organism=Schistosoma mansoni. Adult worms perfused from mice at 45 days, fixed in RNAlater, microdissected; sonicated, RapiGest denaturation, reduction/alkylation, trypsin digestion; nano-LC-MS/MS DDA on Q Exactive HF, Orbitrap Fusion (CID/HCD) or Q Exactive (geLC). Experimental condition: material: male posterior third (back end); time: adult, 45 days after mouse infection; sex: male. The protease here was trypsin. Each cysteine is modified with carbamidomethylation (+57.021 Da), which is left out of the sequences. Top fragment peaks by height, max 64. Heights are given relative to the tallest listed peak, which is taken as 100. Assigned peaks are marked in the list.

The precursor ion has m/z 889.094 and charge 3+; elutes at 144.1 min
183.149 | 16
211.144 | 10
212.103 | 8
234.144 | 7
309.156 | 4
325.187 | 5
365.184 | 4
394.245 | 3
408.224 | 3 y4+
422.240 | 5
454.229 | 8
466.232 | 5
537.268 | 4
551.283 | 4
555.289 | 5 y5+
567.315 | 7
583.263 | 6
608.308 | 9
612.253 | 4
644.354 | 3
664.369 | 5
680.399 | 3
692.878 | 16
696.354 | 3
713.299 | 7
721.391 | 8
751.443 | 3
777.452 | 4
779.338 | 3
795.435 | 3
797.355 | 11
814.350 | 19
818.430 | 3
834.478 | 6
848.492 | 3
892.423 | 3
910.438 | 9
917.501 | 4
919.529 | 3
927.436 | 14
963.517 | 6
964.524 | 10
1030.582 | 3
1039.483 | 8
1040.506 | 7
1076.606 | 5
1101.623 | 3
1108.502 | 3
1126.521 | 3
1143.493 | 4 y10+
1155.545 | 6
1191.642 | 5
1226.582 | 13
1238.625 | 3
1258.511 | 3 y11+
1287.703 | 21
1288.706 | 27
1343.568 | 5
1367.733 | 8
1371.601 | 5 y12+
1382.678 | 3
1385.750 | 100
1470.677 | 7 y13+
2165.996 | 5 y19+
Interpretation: IGVETPGQYHIVLDSDQEEFGGFK (0.90)
Share of listed intensity explained: 6%
Cleavages seen: 7 of 23
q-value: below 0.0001
Residues the ladder does not order: I1-T5, P6-I11, S15-E19, G21-K24
Further peaks fit a co-eluting peptide: HPQEGTFLESCGVADLITTCYGGR (3+, m/z 890.08): 612.253 y5+, 713.299 y6+, 797.355 b7+, 814.350 y7+, 910.438 b8+, 927.436 y8+, 1039.483 b9+, 1155.545 y10+, 1226.582 y11+, 1343.568 b12+